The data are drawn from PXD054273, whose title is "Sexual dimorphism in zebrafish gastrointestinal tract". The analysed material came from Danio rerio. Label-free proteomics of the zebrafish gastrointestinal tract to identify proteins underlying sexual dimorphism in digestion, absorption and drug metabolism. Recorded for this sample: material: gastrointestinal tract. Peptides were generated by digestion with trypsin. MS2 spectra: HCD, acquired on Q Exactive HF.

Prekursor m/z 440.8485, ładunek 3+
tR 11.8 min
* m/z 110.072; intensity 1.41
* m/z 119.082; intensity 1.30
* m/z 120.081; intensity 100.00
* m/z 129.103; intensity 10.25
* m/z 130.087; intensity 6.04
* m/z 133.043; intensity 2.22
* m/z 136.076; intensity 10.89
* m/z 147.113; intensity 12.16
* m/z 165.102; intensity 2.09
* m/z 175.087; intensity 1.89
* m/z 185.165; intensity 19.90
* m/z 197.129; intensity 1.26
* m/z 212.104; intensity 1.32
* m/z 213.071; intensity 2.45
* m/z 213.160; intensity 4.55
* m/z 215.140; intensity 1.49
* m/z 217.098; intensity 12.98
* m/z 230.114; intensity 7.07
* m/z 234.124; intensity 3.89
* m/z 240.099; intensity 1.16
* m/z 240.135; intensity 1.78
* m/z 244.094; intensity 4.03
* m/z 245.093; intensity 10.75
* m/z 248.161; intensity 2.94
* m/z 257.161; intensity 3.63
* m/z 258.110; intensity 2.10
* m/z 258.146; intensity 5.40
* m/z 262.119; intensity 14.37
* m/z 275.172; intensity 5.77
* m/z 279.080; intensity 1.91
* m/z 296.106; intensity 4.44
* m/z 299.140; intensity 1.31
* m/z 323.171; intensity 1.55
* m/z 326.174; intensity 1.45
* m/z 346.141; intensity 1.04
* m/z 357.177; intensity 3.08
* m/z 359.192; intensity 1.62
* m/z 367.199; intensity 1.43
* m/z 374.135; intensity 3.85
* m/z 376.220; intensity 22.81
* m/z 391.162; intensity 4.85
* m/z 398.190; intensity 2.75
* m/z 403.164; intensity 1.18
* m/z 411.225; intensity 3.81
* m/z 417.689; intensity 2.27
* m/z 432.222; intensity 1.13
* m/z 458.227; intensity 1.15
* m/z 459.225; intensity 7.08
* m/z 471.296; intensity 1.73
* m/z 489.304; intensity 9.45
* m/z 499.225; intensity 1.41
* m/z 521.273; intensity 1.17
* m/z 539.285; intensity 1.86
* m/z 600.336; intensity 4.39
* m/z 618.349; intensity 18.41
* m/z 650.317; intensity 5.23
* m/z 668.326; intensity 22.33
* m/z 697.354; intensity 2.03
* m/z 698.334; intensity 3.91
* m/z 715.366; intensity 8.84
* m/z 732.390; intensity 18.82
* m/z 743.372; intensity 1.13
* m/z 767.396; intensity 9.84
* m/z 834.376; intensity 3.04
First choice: C[Carbamidomethyl]YYSENHGYK
P(correct): 0.65
Identified fragments:
imm(H) 110.072
y1-H2O 129.103
y1-NH3 130.087
a1 133.043
imm(Y) 136.076
y1 147.113
a2 296.106
y3 367.199
y7++ 417.689
y8++ 499.225
y7 834.376